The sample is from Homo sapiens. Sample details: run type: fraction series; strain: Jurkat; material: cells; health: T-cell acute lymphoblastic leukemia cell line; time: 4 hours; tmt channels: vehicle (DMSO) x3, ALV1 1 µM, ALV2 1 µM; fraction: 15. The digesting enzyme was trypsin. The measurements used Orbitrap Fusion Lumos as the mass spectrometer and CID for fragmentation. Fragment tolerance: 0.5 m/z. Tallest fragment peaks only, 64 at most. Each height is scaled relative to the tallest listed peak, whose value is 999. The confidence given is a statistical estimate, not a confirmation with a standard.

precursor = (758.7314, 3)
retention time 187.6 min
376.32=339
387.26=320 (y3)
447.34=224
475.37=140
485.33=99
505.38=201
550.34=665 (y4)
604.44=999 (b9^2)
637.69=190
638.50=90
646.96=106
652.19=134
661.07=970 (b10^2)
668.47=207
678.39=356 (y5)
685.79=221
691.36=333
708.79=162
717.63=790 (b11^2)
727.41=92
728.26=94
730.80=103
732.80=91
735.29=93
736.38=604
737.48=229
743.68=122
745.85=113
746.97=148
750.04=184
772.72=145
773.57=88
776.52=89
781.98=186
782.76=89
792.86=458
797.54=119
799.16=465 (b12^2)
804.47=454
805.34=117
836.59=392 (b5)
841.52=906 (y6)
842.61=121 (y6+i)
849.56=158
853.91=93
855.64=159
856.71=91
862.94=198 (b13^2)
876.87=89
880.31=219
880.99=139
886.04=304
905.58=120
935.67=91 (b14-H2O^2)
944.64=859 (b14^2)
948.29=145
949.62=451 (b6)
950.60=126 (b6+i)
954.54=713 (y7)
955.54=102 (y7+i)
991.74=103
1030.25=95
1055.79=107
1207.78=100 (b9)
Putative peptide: [TMT6plex]-TC[Carbamidomethyl]FVVLSNGILYQYPDR (very strong)
Mods: a TMT 6/10/11-plex tag on the N-terminus and carbamidomethylation on C2; Molecular formula: C101[13C]4H161N24[15N]O29S; Theoretical neutral mass: 2273.1717 Da; Mass error: +0.3 ppm; Explained intensity: 52%; Bonds covered: 8 of 16; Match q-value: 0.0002; Protein match: Pleckstrin homology domain-containing family M member 2 (PLEKHM2, Q8IWE5); Residues: 794-810; Species: Homo sapiens; Precursor neutral mass: 2273.172 Da